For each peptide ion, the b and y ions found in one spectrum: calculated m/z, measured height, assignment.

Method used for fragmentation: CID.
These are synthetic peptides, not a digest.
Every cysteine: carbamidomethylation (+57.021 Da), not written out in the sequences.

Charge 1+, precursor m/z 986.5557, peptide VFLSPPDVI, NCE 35
443.250 3 [y4];
540.303 100 [y5];
544.313 2 [b5];
627.335 30 [y6];
740.419 6 [y7];
756.393 4 [b7];
855.461 56 [b8]

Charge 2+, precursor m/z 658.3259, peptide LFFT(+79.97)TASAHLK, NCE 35
260.197 15 [y2];
261.160 28 [b2];
364.208 4 [y7++];
397.256 15 [y3];
408.228 8 [b3];
468.293 18 [y4];
528.731 47 [b9++];
555.325 61 [y5];
585.273 6 [b10++];
589.242 3 [b4];
601.784 44 [y10++];
626.362 100 [y6];
690.290 4 [b5];
727.410 47 [y7];
761.327 4 [b6];
908.424 14 [y8];
1055.492 39 [y9];
1056.455 24 [b9];
1169.539 11 [b10]

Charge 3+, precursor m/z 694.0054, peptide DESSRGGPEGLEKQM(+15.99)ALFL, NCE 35
279.170 9 [y2];
543.247 3 [b11++];
554.807 1 [y9++];
575.242 1 [b5];
583.318 2 [y10++];
607.768 5 [b12++];
610.327 2 [y5];
632.263 2 [b6];
671.815 4 [b13++];
735.845 2 [b14++];
753.387 1 [y14++];
786.338 1 [b8];
809.362 7 [b15++];
844.881 17 [b16++];
866.480 2 [y7];
901.423 100 [b17++];
915.380 1 [b9];
918.470 11 [y17++];
974.957 39 [b18++];
995.523 1 [y8]

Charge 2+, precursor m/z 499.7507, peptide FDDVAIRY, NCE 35
182.081 12 [y1];
263.103 26 [b2];
311.190 2 [y5++];
338.182 36 [y2];
378.130 30 [b3];
409.214 18 [b7++];
451.266 37 [y3];
477.198 37 [b4];
522.303 100 [y4];
548.235 16 [b5];
621.372 18 [y5];
661.319 13 [b6];
736.399 55 [y6];
817.420 22 [b7];
851.426 6 [y7]

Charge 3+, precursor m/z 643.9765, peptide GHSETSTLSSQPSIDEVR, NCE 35
274.187 1 [y2];
403.230 1 [y3];
407.190 3 [b8++];
408.217 45 [y7++];
450.707 9 [b9++];
472.246 3 [y8++];
494.223 4 [b10++];
512.210 1 [b5];
515.762 4 [y9++];
518.257 6 [y4];
558.252 66 [b11++];
559.278 11 [y10++];
599.242 2 [b6];
606.778 3 [b12++];
615.820 3 [y11++];
700.290 3 [b7];
706.836 5 [b14++];
709.860 2 [y13++];
718.373 4 [y6];
764.350 1 [b15++];
813.374 11 [b8];
815.426 100 [y7];
828.871 5 [b16++];
878.405 4 [b17++];
900.406 8 [b9];
943.484 4 [y8];
987.438 2 [b10];
1030.516 2 [y9];
1115.496 14 [b11];
1117.548 4 [y10]

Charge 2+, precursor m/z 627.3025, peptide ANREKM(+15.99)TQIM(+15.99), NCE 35
279.137 10 [y2];
471.231 10 [b4];
488.237 10 [b8++];
508.244 5 [y4];
544.779 100 [b9++];
599.326 20 [b5];
655.279 5 [y5];
746.361 15 [b6];
975.468 15 [b8];
1088.552 5 [b9]

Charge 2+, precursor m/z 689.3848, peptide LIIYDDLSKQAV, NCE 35
227.175 5 [b2];
317.182 3 [y3];
340.259 5 [b3];
445.277 8 [y4];
503.323 3 [b4];
531.297 4 [b9++];
532.309 7 [y5];
576.301 5 [y10++];
595.327 76 [b10++];
618.350 5 [b5];
630.845 100 [b11++];
645.393 2 [y6];
733.377 4 [b6];
760.420 3 [y7];
846.461 6 [b7];
875.447 5 [y8];
933.493 5 [b8];
1038.510 6 [y9];
1061.588 15 [b9];
1151.594 6 [y10];
1189.646 15 [b10];
1260.683 4 [b11]

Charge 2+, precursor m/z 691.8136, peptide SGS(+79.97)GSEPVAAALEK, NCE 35
276.155 5 [y2];
312.059 4 [b3];
351.213 2 [y7++];
389.239 11 [y3];
399.740 2 [y8++];
456.113 5 [b5];
460.277 26 [y4];
464.261 2 [y9++];
531.314 17 [y5];
536.288 2 [y11++];
585.155 20 [b6];
602.351 33 [y6];
619.787 6 [y12++];
648.298 9 [y13++];
701.419 3 [y7];
781.276 7 [b8];
798.472 100 [y8];
852.313 4 [b9];
923.351 5 [b10];
927.515 24 [y9];
994.388 3 [b11];
1014.547 5 [y10];
1071.568 11 [y11];
1107.472 5 [b12];
1236.514 4 [b13]

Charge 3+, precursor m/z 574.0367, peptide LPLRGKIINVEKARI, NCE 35
324.228 8 [b3];
333.227 4 [b6++];
358.227 12 [y6++];
359.240 19 [y3];
389.769 35 [b7++];
415.248 27 [y7++];
446.311 38 [b8++];
471.790 31 [y8++];
480.329 12 [b4];
487.335 65 [y4];
503.332 23 [b9++];
528.332 15 [y9++];
552.866 42 [b10++];
616.378 100 [y5];
617.388 46 [b11++];
620.890 8 [y11++];
665.446 27 [b6];
681.435 15 [b12++];
698.941 8 [y12++];
715.446 50 [y6];
716.954 27 [b13++];
755.483 12 [y13++];
778.530 35 [b7];
795.004 8 [b14++];
804.009 35 [y14++];
829.489 54 [y7];
891.614 23 [b8];
942.573 8 [y8];
1005.657 4 [b9]

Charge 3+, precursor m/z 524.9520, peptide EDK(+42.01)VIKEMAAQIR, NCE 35
175.119 5 [y1];
208.634 2 [y3++];
244.153 6 [y4++];
245.077 1 [b2];
279.672 12 [y5++];
288.203 13 [y2];
314.171 2 [b5++];
345.192 11 [y6++];
378.219 3 [b6++];
409.713 7 [y7++];
415.182 5 [b3];
416.262 33 [y3];
442.740 9 [b7++];
473.761 78 [y8++];
487.299 89 [y4];
508.260 17 [b8++];
514.251 6 [b4];
530.303 15 [y9++];
543.779 11 [b9++];
558.336 100 [y5];
579.297 32 [b10++];
627.335 10 [b5];
643.326 5 [b11++];
664.890 13 [y11++];
689.376 21 [y6];
699.869 4 [b12++];
722.403 3 [y12++];
755.430 2 [b6];
818.419 14 [y7];
884.472 6 [b7];
1015.513 1 [b8]

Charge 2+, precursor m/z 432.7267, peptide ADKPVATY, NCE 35
182.081 68 [y1];
187.071 9 [b2];
283.129 43 [y2];
315.166 5 [b3];
342.190 20 [b7++];
354.166 14 [y3];
412.219 2 [b4];
511.287 16 [b5];
550.287 20 [y5];
582.325 43 [b6];
678.382 23 [y6];
683.372 100 [b7]

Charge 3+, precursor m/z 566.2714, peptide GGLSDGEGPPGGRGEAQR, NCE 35
228.134 6 [b3];
315.166 6 [b4];
374.215 1 [y3];
415.715 3 [y8++];
430.193 9 [b5];
464.241 4 [y9++];
487.215 2 [b6];
512.768 32 [y10++];
541.279 60 [y11++];
560.279 8 [y5];
605.800 16 [y12++];
616.257 11 [b7];
634.311 69 [y13++];
673.279 7 [b8];
691.824 60 [y14++];
735.340 100 [y15++];
791.882 2 [y16++]